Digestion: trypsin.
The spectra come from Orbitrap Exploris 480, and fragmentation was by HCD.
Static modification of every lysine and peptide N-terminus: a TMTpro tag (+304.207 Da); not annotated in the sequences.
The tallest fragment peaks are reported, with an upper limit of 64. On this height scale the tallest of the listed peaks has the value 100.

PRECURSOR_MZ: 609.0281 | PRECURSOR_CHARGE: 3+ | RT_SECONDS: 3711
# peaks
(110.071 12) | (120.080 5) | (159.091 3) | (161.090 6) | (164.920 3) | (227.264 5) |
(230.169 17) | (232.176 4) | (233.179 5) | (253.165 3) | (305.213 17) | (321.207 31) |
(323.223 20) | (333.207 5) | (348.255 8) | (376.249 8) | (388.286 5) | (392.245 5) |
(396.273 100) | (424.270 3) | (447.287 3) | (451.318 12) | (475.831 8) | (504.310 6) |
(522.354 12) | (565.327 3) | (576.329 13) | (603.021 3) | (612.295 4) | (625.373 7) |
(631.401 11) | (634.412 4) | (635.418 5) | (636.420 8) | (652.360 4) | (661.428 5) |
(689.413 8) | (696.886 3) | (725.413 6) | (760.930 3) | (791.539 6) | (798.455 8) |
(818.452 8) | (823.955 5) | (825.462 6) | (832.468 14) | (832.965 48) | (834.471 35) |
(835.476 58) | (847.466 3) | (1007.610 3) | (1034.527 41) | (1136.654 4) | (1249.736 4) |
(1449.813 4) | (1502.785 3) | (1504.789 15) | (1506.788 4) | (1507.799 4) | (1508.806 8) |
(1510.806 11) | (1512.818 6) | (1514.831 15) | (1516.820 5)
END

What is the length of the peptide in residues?
11 residues in total.

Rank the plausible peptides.
#1 AAELETDIRAK (prob. 0.99)

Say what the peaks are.
253.165 y(2)-17^2+, 305.213 whole tag, 348.255 a(1), 376.249 b(1), 396.273 y(4)^2+, 447.287 b(2), 451.318 y(1), 504.310 y(6)^2+, 522.354 y(2), 576.329 b(3), 603.021 precursor-18^3+, 625.373 y(8)^2+, 652.360 b(9)^2+, 661.428 y(3)-17, 689.413 b(4), 725.413 y(10)^2+, 791.539 y(4), 818.452 b(5), 1007.610 y(6), 1034.527 b(7), 1136.654 y(7), 1249.736 y(8), 1449.813 y(10)

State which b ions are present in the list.
b1, b2, b3, b4, b5, b7 and b9.

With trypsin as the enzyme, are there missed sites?
Yes: after R9 (1 in all).